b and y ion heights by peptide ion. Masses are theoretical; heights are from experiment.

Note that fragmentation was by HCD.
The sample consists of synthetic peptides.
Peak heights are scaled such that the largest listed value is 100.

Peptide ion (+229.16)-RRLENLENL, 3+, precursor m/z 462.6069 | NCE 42
132.102:17 [y1];
246.145:2 [y2];
271.690:7 [b2++];
328.232:2 [b3++];
386.271:4 [b1];
392.753:28 [b4++];
449.775:100 [b5++];
506.317:15 [b6++];
542.372:1 [b2];
570.838:30 [b7++];
627.859:9 [b8++];
898.542:3 [b5]

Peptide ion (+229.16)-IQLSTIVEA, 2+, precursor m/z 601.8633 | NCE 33
219.098:11 [y2];
318.166:11 [y3];
343.254:6 [b1];
471.313:12 [b2];
584.397:17 [b3];
671.429:15 [b4];
772.477:100 [b5];
885.561:96 [b6];
984.629:42 [b7]

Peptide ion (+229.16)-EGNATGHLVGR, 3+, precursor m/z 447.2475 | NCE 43
175.119:39 [y1];
232.140:19 [y2];
291.180:13 [y5++];
319.690:2 [y6++];
331.209:60 [y3];
359.213:24 [b1];
416.234:32 [b2];
444.293:75 [y4];
448.725:1 [b7++];
530.277:100 [b3];
581.352:11 [y5];
583.312:1 [b10++];
601.314:32 [b4];
638.373:20 [y6];
702.362:15 [b5];
739.421:6 [y7];
759.383:21 [b6];
810.458:2 [y8];
981.522:1 [y10]

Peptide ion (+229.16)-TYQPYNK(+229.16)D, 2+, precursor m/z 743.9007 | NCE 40
331.218:100 [b1];
491.303:32 [y2];
494.281:67 [b2];
497.264:2 [y6++];
605.346:42 [y3];
622.340:95 [b3];
677.382:3 [b7++];
719.393:6 [b4];
768.409:17 [y4];
865.462:99 [y5];
882.456:9 [b5];
993.520:3 [y6];
996.499:7 [b6];
1156.584:6 [y7]

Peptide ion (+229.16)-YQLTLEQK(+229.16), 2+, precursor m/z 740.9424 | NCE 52
376.276:20 [y1];
393.234:100 [b1];
504.334:7 [y2];
521.292:89 [b2];
633.377:6 [y3];
634.376:24 [b3];
735.424:10 [b4];
746.461:3 [y4]

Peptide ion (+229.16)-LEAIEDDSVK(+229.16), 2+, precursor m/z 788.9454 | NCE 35
343.254:38 [b1];
376.276:100 [y1];
472.297:41 [b2];
475.344:16 [y2];
543.334:33 [b3];
562.376:44 [y3];
656.418:15 [b4];
677.403:26 [y4];
785.461:12 [b5];
792.430:17 [y5];
900.488:20 [b6];
921.473:16 [y6];
1015.515:24 [b7];
1034.557:13 [y7];
1102.547:7 [b8];
1105.594:34 [y8];
1201.615:9 [b9];
1234.636:10 [y9]

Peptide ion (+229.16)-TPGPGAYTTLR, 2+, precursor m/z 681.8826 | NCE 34
175.119:26 [y1];
288.203:4 [y2];
331.218:100 [b1];
439.740:7 [y8++];
485.292:7 [b3];
516.777:11 [y10++];
639.366:4 [b5];
653.362:4 [y5];
710.403:15 [b6];
873.467:7 [b7];
878.473:7 [y8];
935.495:7 [y9];
1032.547:93 [y10];
1075.562:4 [b9];
1188.646:4 [b10]

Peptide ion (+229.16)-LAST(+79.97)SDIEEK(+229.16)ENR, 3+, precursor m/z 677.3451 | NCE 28
175.119:9 [y1];
289.162:22 [y2];
343.254:9 [b1];
388.235:12 [y4++];
414.291:6 [b2];
452.756:18 [y5++];
501.323:3 [b3];
517.277:6 [y6++];
573.819:100 [y7++];
631.333:8 [y8++];
674.849:57 [y9++];
806.915:2 [b10++];
844.391:3 [y12++];
871.437:10 [b11++];
884.396:12 [b6];
904.505:1 [y5];
928.458:4 [b12++];
1126.523:1 [b8]

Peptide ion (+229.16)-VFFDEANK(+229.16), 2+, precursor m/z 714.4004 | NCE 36
329.239:100 [b1];
376.276:38 [y1];
476.307:45 [b2];
490.319:29 [y2];
561.356:34 [y3];
623.375:14 [b3];
690.398:53 [y4];
738.402:54 [b4];
805.425:26 [y5];
867.445:24 [b5];
938.482:8 [b6];
952.494:21 [y6];
1099.562:18 [y7]

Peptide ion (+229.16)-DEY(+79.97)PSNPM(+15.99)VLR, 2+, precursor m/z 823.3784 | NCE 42
175.119:96 [y1];
288.203:27 [y2];
345.197:100 [b1];
387.271:20 [y3];
474.240:83 [b2];
631.360:3 [y5];
717.269:90 [b3];
814.322:6 [b4];
901.354:10 [b5];
929.487:3 [y8];
1015.397:56 [b6];
1112.450:2 [b7]